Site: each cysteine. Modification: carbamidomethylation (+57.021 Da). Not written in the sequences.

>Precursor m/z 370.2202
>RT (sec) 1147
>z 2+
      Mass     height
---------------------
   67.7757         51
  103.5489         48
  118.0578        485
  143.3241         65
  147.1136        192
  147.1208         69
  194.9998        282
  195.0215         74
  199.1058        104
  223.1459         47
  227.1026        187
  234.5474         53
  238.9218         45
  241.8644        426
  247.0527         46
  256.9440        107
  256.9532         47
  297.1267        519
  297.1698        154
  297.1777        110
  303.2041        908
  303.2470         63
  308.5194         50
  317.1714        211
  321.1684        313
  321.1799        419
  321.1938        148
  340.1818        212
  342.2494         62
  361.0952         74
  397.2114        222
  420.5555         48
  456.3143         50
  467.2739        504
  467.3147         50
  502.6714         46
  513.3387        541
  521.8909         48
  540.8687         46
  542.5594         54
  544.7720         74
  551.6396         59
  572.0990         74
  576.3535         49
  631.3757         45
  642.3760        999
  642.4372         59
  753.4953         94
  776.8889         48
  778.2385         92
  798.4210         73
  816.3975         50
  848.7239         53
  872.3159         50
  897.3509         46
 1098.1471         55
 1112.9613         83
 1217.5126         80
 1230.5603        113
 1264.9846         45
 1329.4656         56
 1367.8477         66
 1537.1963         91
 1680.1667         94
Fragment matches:
y1: 147.11
a2: 199.11
b2: 227.10
b4: 397.21
y4: 456.31
y5: 513.34
y6: 642.38
First choice: PEGIPVK [good, 95%]
PTMs: none
Formula: C34H58N8O10
Calculated mass: 738.4276 Da
Error: -2.4 ppm
Backbone bonds with an ion: 5 of 6
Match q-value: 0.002
Taxon: Homo sapiens
Cleavage: one end was not made by the enzyme
Residues the ladder does not order: P5-V6

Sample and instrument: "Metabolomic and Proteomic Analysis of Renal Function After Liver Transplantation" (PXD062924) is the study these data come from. Sample organism: Homo sapiens. The protease here was trypsin. Acquired with CID fragmentation.